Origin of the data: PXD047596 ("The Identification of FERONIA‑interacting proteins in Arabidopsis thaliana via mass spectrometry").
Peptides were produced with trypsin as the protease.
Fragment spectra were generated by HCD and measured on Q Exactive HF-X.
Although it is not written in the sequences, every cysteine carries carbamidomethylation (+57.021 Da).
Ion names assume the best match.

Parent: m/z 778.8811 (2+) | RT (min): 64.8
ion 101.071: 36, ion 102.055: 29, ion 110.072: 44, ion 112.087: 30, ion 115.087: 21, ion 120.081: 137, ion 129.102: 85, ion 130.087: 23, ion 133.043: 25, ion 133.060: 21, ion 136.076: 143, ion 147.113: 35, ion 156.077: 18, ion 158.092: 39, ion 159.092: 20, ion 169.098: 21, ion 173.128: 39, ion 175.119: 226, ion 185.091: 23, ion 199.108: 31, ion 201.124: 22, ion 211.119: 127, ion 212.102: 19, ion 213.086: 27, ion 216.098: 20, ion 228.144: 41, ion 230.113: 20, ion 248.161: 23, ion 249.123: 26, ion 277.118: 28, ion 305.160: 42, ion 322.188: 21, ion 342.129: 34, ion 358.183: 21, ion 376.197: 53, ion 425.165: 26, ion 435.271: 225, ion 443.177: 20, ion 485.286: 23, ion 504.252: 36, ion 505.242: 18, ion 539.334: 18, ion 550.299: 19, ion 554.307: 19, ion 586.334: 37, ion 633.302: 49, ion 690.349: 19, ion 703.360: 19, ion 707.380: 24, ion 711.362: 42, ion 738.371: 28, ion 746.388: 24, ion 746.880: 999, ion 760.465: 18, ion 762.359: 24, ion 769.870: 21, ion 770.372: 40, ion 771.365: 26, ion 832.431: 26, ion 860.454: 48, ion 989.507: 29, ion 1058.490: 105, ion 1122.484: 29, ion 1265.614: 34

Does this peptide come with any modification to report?
Yes, the peptide has oxidation on M8.

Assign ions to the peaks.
{"102.055": "E immonium", "112.087": "R-17 immonium", "120.081": "F immonium", "158.092": "y1-17", "175.119": "y1", "211.119": "b2-17", "228.144": "b2", "305.160": "y2-17", "322.188": "y2", "358.183": "b3-17", "435.271": "y3", "504.252": "b4", "550.299": "y4", "633.302": "b5", "746.388": "b6", "746.880": "parent-64(2+)", "769.870": "parent-18(2+)", "770.372": "parent-17(2+)", "989.507": "y8-64", "1058.490": "b9-64", "1122.484": "b9", "1265.614": "y10-64"}

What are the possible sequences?
#1 ARFEELNM(ox)DLFR, probability 0.99